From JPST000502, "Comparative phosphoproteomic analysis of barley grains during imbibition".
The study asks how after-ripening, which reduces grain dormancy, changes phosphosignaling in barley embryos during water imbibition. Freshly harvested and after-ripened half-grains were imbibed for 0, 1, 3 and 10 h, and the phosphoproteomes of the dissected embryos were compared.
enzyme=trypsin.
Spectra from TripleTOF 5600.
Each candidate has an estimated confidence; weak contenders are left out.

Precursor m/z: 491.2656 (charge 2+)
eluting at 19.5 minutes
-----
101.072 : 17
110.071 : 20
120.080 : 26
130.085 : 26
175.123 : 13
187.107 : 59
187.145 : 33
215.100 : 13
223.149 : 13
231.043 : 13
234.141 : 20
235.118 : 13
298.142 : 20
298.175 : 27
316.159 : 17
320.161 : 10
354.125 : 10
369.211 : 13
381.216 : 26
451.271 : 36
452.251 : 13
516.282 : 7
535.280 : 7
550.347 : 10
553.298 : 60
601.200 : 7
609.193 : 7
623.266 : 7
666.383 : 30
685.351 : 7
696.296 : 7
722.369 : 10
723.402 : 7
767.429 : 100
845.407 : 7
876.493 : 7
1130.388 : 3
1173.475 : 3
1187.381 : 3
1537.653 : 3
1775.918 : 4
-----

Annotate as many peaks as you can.
120.080 [immonium F] | 130.085 [y1-17] | 187.107 [a2] | 215.100 [b2] | 234.141 [y2] | 298.142 [b3-18] | 320.161 [TAF internal] | 381.216 [y3] | 452.251 [y4] | 535.280 [y5-18] | 553.298 [y5] | 666.383 [y6] | 767.429 [y7]

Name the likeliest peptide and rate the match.
#1 DVTITAFSK: 99%